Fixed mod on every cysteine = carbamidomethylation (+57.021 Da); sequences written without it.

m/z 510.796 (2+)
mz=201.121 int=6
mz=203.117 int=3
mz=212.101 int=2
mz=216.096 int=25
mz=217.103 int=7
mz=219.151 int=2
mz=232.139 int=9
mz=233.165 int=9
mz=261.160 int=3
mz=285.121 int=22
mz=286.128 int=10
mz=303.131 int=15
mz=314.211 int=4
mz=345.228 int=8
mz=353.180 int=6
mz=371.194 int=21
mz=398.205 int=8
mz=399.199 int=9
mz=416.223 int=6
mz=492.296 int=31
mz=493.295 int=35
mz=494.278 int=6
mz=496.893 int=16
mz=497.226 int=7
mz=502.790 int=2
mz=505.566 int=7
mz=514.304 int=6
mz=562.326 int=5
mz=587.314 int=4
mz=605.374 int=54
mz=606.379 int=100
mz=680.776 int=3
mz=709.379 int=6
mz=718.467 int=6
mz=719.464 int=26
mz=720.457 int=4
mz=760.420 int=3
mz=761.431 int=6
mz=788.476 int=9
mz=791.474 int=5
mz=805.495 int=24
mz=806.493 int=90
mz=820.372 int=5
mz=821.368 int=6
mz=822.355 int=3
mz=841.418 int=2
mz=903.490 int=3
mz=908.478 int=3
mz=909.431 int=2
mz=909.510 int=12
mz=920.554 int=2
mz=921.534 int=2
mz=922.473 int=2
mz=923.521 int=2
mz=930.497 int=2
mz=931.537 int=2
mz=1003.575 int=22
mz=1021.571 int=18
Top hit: TNSILFLGR
Reliability: tentative
Other possibilities: TNSILFIGR (tentative)
Leucine and isoleucine cannot be told apart here.
Measured neutral mass: 1019.577 Da
Labelled peaks, taking the likeliest candidate: y2 = 232.139, y3 = 345.228, y4 = 492.296, y5 = 605.374, y6 = 718.467, y7 = 805.495, b2 = 216.096, b3 = 303.131, y7-NH3 = 788.476, b3-H2O = 285.121, b4-H2O = 398.205, SIL internal = 314.211

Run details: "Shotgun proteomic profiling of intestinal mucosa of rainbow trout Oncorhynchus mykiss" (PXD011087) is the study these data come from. This one is from Oncorhynchus mykiss. The sample: material: posterior intestinal mucosa; treatment: mock exposure (sterile tryptic soya broth); time: 3 days post exposure; extract: FASP tryptic digest. Proteolytic enzyme: trypsin. Data were collected on TripleTOF 5600.